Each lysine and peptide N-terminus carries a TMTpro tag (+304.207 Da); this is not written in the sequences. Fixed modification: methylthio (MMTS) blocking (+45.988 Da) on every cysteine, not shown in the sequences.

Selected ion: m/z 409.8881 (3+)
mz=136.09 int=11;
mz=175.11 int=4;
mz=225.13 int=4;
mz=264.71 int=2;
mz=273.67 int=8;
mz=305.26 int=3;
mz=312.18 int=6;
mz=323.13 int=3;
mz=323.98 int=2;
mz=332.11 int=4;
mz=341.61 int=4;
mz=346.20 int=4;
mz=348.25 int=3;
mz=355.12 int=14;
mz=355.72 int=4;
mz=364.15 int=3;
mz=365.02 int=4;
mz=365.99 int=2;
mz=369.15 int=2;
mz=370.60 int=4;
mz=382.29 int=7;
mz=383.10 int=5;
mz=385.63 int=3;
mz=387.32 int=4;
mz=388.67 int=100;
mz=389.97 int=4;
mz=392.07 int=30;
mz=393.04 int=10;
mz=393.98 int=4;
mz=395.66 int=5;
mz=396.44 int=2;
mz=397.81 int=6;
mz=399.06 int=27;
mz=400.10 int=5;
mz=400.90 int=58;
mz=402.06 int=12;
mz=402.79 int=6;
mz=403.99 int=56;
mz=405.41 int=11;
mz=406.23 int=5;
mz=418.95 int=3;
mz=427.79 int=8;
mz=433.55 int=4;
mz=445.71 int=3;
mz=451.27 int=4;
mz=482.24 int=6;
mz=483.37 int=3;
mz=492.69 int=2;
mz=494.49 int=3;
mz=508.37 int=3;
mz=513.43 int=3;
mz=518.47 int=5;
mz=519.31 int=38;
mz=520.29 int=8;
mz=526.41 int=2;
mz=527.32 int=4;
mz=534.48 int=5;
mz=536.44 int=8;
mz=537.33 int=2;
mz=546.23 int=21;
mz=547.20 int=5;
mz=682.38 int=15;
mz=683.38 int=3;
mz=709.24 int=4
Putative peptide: TLYM(+15.99)SHR
Conf.: 99%
Modifications: oxidation on M4
Elemental formula: C47[13C]7H87N13[15N]2O15S
Observed mass: 1226.642 Da
Peak assignments: 175.11 is y1, 312.18 is y2, 399.06 is y3, 546.23 is y4, 273.67 is y4(2+), 709.24 is y5, 355.12 is y5(2+), 519.31 is b2, 682.38 is b3, 403.99 is parent-H2O(3+), 136.09 is immonium Y, 400.10 is y3 isotope, 520.29 is b2 isotope, 547.20 is y4 isotope, 683.38 is b3 isotope

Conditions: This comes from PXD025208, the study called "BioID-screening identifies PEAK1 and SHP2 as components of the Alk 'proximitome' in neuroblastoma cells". Sampled organism(s): Homo sapiens. Experimental condition: strain: neuroblastoma cell line expressing inducible ALK-BirA*; material: cells; extract: streptavidin pull-down of biotinylated proteins. enzyme=trypsin. Spectra from Orbitrap Fusion Lumos, fragmentation method CID. Fragment masses are of low resolution, good to about 0.5 m/z.